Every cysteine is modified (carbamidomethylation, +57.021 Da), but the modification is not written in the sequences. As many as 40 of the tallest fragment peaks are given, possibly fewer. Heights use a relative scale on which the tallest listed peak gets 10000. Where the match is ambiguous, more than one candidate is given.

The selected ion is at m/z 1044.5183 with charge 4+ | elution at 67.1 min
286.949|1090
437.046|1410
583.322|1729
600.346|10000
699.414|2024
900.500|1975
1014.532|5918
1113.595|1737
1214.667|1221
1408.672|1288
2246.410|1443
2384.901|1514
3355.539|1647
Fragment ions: 583.322 -> y5-17, 600.346 -> y5, 699.414 -> y6, 900.500 -> y8, 1014.532 -> y9, 1113.595 -> y10, 1214.667 -> y11
Likeliest peptide: QLKDNENVVGEYSSELEKHQLYIDETVNSNVPTNIR (60%); something else (40%)
Observed mass: 4174.044 Da

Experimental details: Species of origin: Equus caballus. Experimental condition: health: non-pregnant; time: day 14 post-ovulation. Digested with trypsin. The peptide ions were fragmented by HCD.